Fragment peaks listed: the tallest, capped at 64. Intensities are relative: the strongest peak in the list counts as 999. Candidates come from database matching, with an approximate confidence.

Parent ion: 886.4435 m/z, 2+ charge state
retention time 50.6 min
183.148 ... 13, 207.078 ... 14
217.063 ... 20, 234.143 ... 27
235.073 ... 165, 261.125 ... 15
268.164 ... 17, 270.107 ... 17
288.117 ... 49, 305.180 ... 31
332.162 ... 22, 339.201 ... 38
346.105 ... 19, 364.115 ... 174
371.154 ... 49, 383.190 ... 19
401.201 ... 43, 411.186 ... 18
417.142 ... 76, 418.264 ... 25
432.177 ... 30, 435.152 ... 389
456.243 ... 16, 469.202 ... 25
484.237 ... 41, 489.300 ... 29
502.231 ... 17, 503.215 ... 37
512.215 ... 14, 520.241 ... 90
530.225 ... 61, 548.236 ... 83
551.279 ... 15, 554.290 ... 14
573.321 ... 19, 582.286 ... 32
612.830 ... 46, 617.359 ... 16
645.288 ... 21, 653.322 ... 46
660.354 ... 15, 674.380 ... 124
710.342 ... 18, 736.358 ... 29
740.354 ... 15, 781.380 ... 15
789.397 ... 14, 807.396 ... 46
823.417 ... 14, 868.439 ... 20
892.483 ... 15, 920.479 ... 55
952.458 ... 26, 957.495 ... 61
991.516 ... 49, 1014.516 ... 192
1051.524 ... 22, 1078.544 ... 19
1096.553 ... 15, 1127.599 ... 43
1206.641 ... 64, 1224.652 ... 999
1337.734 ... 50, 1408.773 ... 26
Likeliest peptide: M(+15.99)SEALPLGAPDGGAALASK (99%)
Elemental formula: C75H126N20O27S
Precursor mass error: -5.5 ppm
Share of listed intensity explained: 82%
Bonds covered: 13 of 18
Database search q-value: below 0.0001
Precursor neutral mass: 1770.872 Da
Residues the ladder does not order: M1-S2, A9-D11, G13-A14, S18-K19
Explained peaks:
183.148 ... 13 ?, 207.078 ... 14 a2
217.063 ... 20 b2-H2O, 234.143 ... 27 y2
235.073 ... 165 b2, 261.125 ... 15 ?
268.164 ... 17 internal PLG, 270.107 ... 17 internal PDG
288.117 ... 49 internal SEA, 305.180 ... 31 y3
332.162 ... 22 ?, 339.201 ... 38 internal PLGA
346.105 ... 19 b3-H2O, 364.115 ... 174 b3
371.154 ... 49 b4-CH4SO, 383.190 ... 19 ?
401.201 ... 43 internal SEAL, 411.186 ... 18 ?
417.142 ... 76 b4-H2O, 418.264 ... 25 y4
432.177 ... 30 ?, 435.152 ... 389 b4
456.243 ... 16 ?, 469.202 ... 25 internal PDGGAA
484.237 ... 41 b5-CH4SO, 489.300 ... 29 y5
502.231 ... 17 ?, 503.215 ... 37 ?
512.215 ... 14 ?, 520.241 ... 90 a5
530.225 ... 61 b5-H2O, 548.236 ... 83 b5
551.279 ... 15 internal PLGAPD, 554.290 ... 14 ?
573.321 ... 19 ?, 582.286 ... 32 ?
612.830 ... 46 y14++, 617.359 ... 16 y7
645.288 ... 21 b6, 653.322 ... 46 ?
660.354 ... 15 ?, 674.380 ... 124 y8
710.342 ... 18 ?, 736.358 ... 29 ?
740.354 ... 15 b7-H2O, 781.380 ... 15 ?
789.397 ... 14 ?, 807.396 ... 46 ?
823.417 ... 14 ?, 868.439 ... 20 ?
892.483 ... 15 ?, 920.479 ... 55 ?
952.458 ... 26 ?, 957.495 ... 61 y11
991.516 ... 49 ?, 1014.516 ... 192 y12
1051.524 ... 22 ?, 1078.544 ... 19 ?
1096.553 ... 15 ?, 1127.599 ... 43 y13
1206.641 ... 64 y14-H2O, 1224.652 ... 999 y14
1337.734 ... 50 y15, 1408.773 ... 26 y16

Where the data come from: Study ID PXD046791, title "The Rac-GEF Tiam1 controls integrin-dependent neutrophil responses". Sample from Mus musculus. Experimental condition: material: neutrophils; treatment: fMLP; bait GST-Rac1-G15A; extract: GST-Rac1-G15A pull-down, high-pH reversed-phase fractions. The digestion used trypsin. Acquisition: HCD on Orbitrap Fusion Lumos.